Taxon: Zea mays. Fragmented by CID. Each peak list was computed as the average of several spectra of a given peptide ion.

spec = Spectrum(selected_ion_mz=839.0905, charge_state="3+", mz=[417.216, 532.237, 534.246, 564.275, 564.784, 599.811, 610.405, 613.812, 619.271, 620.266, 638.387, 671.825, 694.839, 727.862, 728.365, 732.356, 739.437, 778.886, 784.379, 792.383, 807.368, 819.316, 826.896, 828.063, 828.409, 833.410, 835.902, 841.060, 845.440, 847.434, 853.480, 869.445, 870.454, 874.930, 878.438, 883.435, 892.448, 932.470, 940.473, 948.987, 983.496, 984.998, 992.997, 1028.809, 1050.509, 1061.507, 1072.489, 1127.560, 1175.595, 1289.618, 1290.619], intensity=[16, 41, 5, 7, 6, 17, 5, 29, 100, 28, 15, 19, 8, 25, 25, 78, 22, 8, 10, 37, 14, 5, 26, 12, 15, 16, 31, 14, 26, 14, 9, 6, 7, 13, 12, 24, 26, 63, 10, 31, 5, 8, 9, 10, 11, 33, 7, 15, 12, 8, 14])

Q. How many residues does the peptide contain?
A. Number of residues: 22.

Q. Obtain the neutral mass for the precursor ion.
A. In daltons, 2514.250, from (m/z − 1.00728) × 3.

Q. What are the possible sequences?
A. TRPLAVTNC[Carbamidomethyl]NVDLESLLSDQNR, probability 0.99

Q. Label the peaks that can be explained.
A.
417.216: y3 +QNR
532.237: y4 +D
619.271: y5 +S
732.356: y6 +L
845.440: y7 +L
932.470: y8 +S
1061.507: y9 +E
1289.618: y11 +DL
694.839: y12++ +V
638.387: b6
739.437: b7 +T
853.480: b8 +N
1127.560: b10 +C[Carbamidomethyl]N
564.275: b10++
613.812: b11++ +V
727.862: b13++ +DL
792.383: b14++ +E
835.902: b15++ +S
892.448: b16++ +L
948.987: b17++ +L
828.409: y7-NH3
1072.489: y19-NH3++
826.896: b15-H2O++
883.435: b16-H2O++
940.473: b17-NH3++
983.496: b18-H2O++
610.405: a6
833.410: parent-NH3+++
564.784: b10++ 13C
620.266: y5 13C
728.365: b13++ 13C

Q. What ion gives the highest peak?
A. The signal at m/z 619.271 corresponds to y5, namely the last 5 residues (SDQNR), charge 1+.